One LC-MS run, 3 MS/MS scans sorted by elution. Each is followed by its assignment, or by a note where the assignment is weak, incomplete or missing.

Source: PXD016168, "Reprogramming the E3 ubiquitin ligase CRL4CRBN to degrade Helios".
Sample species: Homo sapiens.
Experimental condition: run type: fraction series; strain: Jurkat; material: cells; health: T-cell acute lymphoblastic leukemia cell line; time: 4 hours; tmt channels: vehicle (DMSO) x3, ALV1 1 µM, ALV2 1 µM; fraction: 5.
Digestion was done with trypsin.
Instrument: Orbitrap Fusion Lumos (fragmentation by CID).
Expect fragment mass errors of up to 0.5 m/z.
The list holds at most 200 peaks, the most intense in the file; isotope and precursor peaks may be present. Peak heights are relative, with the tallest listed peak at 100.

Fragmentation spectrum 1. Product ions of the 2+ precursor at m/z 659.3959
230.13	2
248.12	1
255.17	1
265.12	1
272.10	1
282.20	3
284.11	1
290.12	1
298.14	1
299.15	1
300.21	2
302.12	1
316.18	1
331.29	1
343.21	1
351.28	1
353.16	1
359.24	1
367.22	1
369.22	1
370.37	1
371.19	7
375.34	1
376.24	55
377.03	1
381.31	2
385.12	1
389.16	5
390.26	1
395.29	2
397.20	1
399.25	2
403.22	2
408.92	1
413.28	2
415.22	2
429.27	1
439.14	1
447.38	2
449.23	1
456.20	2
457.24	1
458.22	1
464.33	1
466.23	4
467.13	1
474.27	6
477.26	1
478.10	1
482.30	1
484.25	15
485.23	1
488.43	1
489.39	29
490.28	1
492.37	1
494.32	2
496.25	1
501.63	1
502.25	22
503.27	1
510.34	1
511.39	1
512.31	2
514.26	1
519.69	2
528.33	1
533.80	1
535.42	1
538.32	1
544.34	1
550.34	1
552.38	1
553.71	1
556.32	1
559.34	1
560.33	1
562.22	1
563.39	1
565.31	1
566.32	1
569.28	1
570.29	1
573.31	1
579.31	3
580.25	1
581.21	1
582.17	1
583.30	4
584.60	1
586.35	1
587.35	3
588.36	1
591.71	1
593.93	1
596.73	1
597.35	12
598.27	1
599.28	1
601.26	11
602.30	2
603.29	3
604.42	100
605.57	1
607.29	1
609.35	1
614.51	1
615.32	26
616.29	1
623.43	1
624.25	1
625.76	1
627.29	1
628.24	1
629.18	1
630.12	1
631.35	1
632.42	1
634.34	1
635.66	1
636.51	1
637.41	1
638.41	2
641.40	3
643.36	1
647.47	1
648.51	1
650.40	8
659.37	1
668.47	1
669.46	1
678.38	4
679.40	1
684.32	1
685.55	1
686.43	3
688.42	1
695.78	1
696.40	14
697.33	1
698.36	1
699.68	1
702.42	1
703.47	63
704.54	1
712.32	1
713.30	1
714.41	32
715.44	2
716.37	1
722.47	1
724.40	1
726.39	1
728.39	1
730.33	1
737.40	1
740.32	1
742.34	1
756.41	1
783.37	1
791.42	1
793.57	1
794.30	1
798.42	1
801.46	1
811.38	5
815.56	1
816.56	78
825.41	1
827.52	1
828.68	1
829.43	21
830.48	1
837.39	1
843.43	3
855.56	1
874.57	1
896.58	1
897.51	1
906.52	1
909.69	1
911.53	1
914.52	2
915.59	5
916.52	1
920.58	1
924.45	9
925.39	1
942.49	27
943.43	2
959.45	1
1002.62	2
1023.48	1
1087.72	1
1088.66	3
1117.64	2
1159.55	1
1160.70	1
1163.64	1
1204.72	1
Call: ISDSVLVDIK(tmt)
Confidence: 99%
Annotated peaks: y1 (376.24); b4 (403.22); a5 (474.27); b5-H2O (484.25); b5-H2O iso1 (485.23); y2 (489.39); y2 iso1 (490.28); b5 (502.25); b5 iso1 (503.27); b6-H2O (597.35); b6-H2O iso1 (598.27); y3 (604.42); y3 iso1 (605.57); b6 (615.32); b6 iso1 (616.29); precursor-H2O++ (650.40); b7-H2O (696.40); b7-H2O iso1 (697.33); y4 (703.47); y4 iso1 (704.54); b7 (714.41); b7 iso1 (715.44); b8-H2O (811.38); y5 (816.56); b8 (829.43); b8 iso1 (830.48); a9 (914.52); y6 (915.59); y6 iso1 (916.52); b9-H2O (924.45); b9-H2O iso1 (925.39); b9 (942.49); b9 iso1 (943.43); y7 (1002.62)

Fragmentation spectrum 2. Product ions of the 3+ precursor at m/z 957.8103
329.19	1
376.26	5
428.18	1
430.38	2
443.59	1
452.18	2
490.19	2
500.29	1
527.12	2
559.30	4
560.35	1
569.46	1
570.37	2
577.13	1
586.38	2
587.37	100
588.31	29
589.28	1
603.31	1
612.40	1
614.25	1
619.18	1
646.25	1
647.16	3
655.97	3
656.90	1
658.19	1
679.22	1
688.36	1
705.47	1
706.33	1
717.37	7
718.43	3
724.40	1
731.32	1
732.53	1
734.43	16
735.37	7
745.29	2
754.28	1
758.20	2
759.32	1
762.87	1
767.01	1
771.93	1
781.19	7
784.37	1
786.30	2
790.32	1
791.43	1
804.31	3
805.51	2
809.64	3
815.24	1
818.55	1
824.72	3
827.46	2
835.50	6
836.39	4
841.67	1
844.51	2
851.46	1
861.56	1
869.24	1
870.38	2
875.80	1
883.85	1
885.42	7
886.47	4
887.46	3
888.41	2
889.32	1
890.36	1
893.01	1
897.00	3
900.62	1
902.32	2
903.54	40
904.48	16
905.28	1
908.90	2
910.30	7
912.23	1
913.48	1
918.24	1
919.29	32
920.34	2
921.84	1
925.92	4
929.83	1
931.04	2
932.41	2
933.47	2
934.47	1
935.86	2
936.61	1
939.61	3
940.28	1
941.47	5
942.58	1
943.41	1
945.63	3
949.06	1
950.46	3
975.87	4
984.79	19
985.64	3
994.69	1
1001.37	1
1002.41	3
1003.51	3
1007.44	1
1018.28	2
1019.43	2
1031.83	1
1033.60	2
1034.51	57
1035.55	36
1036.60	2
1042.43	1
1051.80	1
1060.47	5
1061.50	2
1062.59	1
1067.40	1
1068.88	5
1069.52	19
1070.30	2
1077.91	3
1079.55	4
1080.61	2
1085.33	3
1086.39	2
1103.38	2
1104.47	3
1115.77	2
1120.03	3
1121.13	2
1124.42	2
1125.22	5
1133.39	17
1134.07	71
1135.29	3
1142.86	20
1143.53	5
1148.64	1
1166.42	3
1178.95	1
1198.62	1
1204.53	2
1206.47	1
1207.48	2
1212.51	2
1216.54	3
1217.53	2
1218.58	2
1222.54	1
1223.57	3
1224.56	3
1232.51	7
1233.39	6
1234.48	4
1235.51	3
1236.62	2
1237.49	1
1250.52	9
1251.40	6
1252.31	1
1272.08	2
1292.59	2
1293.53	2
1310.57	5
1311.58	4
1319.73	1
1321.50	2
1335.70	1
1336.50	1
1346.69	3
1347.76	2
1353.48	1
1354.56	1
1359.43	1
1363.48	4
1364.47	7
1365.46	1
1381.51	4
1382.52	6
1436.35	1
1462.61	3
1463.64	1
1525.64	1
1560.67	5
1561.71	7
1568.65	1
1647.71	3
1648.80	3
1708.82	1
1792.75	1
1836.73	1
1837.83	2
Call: (tmt)-VTESASVMPSQDVSGSEDTFPNK(tmt) isolated at M+1
Confidence: 55%
Alternative assignments: (tmt)-VTESASVMPSQ(deam)DVSGSEDTFPNK(tmt) (prob. 45%)
Either deamidation, or the instrument picked a heavier isotope.
Annotated peaks under the best match: y1 (376.26); b3 (559.30); b3 iso1 (560.35); y3-NH3 (570.37); y3 (587.37); y3 iso1 (588.31); y4 (734.43); y4 iso1 (735.37); y5 (835.50); y5 iso1 (836.39); b7 (903.54); b7 iso1 (904.48); y15++ (919.29); y6 (950.46); y16++ (984.79); b8 (1034.51); b8 iso1 (1035.55); y7 (1079.55); y7 iso1 (1080.61); b20-H2O++ (1133.39); b20++ (1142.86); y9 (1223.57); y9 iso1 (1224.56); y10 (1310.57); y10 iso1 (1311.58); b11 (1346.69); b11 iso1 (1347.76); b14 (1647.71); b14 iso1 (1648.80)

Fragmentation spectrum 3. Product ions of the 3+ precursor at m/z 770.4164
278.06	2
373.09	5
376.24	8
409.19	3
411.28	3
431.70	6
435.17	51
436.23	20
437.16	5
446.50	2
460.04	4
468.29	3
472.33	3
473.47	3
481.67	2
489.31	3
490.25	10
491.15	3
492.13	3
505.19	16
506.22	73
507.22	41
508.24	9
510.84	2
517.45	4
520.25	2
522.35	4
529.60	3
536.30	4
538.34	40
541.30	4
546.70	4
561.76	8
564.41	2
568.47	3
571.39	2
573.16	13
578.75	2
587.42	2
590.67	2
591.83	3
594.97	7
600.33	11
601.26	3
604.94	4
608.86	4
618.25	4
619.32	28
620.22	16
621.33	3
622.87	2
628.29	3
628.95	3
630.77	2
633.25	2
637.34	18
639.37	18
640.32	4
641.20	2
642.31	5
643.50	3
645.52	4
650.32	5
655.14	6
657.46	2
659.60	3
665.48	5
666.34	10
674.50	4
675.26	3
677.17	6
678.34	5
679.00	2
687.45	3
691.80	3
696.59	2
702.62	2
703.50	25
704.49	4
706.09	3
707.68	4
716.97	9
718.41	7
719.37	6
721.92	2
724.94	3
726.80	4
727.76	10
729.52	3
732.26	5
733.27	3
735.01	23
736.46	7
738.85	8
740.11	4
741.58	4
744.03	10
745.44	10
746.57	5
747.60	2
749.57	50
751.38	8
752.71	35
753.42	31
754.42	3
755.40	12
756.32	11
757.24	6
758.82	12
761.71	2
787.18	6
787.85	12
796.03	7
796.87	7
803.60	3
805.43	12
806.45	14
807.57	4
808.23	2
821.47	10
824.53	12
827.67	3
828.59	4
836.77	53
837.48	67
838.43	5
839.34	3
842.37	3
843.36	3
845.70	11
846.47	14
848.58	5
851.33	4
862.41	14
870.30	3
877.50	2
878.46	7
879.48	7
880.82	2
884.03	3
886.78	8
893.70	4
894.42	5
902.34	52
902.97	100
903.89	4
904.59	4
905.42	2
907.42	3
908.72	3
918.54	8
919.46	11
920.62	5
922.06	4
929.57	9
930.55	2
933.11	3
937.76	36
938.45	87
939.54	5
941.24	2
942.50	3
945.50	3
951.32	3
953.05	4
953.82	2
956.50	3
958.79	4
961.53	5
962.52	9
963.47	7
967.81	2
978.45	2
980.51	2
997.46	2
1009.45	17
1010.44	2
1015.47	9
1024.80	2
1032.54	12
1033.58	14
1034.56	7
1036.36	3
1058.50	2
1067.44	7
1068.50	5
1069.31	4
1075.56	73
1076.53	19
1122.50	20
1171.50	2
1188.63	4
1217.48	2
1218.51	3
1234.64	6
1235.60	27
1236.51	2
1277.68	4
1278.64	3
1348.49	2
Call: (tmt)-QNVAIYNPSMGVSVLAPYR isolated at M+1
Confidence: 90%
Alternative assignments: (tmt)-QNVAIYN(deam)PSMGVSVLAPYR (prob. 5%)
Either deamidation, or the instrument picked a heavier isotope.
Annotated peaks under the best match: y3 (435.17); y3 iso1 (436.23); y4 (506.22); b3 (571.39); y5 (619.32); b4 (642.31); y6 (718.41); b12++ (752.71); b5 (755.40); y7 (805.43); b14++ (845.70); b15++ (902.34); b6 (918.54); y17++ (919.46); b16++ (937.76); y9 (961.53); b7-NH3 (1015.47); b7 (1032.54)